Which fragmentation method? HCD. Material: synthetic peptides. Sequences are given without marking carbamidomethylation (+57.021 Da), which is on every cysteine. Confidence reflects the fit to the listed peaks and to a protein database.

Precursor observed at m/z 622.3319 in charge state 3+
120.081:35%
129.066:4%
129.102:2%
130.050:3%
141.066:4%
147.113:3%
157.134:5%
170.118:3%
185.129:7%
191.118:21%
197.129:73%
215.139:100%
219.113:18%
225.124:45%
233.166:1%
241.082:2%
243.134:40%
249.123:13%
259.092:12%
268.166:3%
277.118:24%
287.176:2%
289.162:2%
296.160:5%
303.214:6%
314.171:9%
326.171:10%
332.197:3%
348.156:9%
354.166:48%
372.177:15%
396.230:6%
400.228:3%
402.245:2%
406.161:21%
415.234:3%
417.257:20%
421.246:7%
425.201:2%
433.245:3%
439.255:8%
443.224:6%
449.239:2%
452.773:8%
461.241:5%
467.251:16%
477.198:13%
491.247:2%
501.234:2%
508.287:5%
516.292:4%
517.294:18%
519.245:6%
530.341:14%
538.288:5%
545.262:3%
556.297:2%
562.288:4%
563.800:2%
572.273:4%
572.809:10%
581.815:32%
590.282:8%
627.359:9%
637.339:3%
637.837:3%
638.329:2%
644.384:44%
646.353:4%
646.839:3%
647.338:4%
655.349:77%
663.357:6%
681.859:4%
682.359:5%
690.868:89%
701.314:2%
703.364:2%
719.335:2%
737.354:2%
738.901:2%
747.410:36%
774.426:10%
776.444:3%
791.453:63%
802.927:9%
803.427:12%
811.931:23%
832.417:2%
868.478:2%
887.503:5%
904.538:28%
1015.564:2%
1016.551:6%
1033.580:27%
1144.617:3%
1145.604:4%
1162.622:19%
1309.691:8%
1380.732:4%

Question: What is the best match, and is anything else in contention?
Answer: ELELAFEELFNINRK
ID confidence: high

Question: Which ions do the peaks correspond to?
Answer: 120.081 is immonium F | 129.102 is y1-H2O | 147.113 is y1 | 157.134 is internal LA-CO | 185.129 is internal LA | 191.118 is internal AF-CO | 215.139 is a2 | 219.113 is internal AF | 225.124 is b2-H2O | 241.082 is internal EE-H2O | 243.134 is b2 | 249.123 is internal FE-CO | 259.092 is internal EE | 277.118 is internal FE | 296.160 is internal ELA-H2O | 303.214 is y2 | 314.171 is internal ELA | 332.197 is internal LAF | 348.156 is internal AFE | 354.166 is b3-H2O | 372.177 is b3 | 396.230 is y6++ | 400.228 is y3-NH3 | 406.161 is internal FEE | 417.257 is y3 | 452.773 is y7++ | 461.241 is internal ELAF | 467.251 is b4-H2O | 477.198 is internal AFEE | 508.287 is y8-H2O++ | 517.294 is y8++ | 519.245 is internal FEEL | 530.341 is y4 | 538.288 is b5-H2O | 556.297 is b5 | 572.809 is y9-H2O++ | 581.815 is y9++ | 627.359 is y5-NH3 | 644.384 is y5 | 646.839 is y10-NH3++ | 647.338 is y10-NH3++ isotope | 655.349 is y10++ | 681.859 is y11-H2O++ | 682.359 is y11-NH3++ | 690.868 is y11++ | 703.364 is b6 | 738.901 is y12-NH3++ | 747.410 is y12++ | 774.426 is y6-NH3 | 791.453 is y6 | 802.927 is y13-H2O++ | 803.427 is y13-H2O++ isotope | 811.931 is y13++ | 832.417 is b7 | 868.478 is y14++ | 887.503 is y7-NH3 | 904.538 is y7 | 1015.564 is y8-H2O | 1016.551 is y8-NH3 | 1033.580 is y8 | 1144.617 is y9-H2O | 1145.604 is y9-NH3 | 1162.622 is y9 | 1309.691 is y10 | 1380.732 is y11

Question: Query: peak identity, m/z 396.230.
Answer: That's y6++ at m/z 396.230, in other words the last 6 residues (FNINRK), charge 2+.

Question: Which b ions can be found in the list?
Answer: b2, b3, b5, b6 and b7.

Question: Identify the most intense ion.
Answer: m/z 215.139 is assigned as a2, that is, the first 2 residues (EL), charge 1+, minus CO.

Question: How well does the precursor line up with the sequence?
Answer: +0.4 ppm, based on a calculated m/z of 622.3316.